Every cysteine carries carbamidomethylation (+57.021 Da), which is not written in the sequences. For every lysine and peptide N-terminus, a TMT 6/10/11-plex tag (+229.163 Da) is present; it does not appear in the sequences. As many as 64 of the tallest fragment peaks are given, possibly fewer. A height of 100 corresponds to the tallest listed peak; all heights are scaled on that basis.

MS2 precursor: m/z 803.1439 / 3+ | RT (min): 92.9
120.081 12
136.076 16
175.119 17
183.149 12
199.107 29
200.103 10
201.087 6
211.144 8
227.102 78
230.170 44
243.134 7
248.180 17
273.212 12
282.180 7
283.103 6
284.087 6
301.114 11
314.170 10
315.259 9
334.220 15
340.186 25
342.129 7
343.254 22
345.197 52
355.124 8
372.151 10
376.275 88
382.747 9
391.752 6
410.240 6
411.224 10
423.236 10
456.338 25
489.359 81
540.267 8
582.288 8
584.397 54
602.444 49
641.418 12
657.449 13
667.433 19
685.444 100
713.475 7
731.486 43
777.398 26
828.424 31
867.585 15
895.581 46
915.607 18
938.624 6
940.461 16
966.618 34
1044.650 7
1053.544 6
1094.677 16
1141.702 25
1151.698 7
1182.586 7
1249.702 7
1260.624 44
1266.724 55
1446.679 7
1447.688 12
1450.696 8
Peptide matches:
- LLQTPLAQGDPELAELIK (0.99)
Modified residues: only the fixed ones | Formula: C104[13C]8H189N23[15N]2O32 | Theoretical neutral mass: 2406.4140 Da | Matched intensity: 75% | Source protein: Serine hydroxymethyltransferase (Shmt, Q9W457) | Residues: 76-93 | Species: Drosophila melanogaster | Residues whose order the peaks leave open: P5-L6, L13-A14
Annotation: 183.149 (int. PL-28); 199.107 (int. TP); 200.103 (int. AQ); 201.087 (int. AE); 211.144 (int. PL); 227.102 (int. PE); 230.170 (whole tag); 243.134 (int. EL); 282.180 (int. PLA); 301.114 (int. QGD); 314.170 (int. ELA); 315.259 (a1); 340.186 (int. PEL); 342.129 (int. DPE); 343.254 (b1); 372.151 (int. AQGD); 376.275 (y1); 410.240 (int. PLAQ); 411.224 (int. PELA); 456.338 (b2); 489.359 (y2); 540.267 (int. PELAE); 582.288 (int. PLAQGD); 584.397 (b3); 602.444 (y3); 657.449 (a4); 667.433 (b4-18); 685.444 (b4); 713.475 (y4-18); 731.486 (y4); 867.585 (a6); 895.581 (b6); 915.607 (y6); 938.624 (a7); 966.618 (b7); 1044.650 (y7); 1094.677 (b8); 1141.702 (y8); 1151.698 (b9); 1249.702 (b10-17); 1266.724 (b10)

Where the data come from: Taxonomy: Drosophila melanogaster. Sample conditions: material: embryos; time: 18-24 h after egg laying; extract: anti-HA immunoprecipitation; mixed conditions: BRWD3-HA IP and Oregon-R control IP, 3 replicates each. Protease: trypsin. Peptides were fragmented with HCD and the spectra were recorded on Orbitrap Fusion.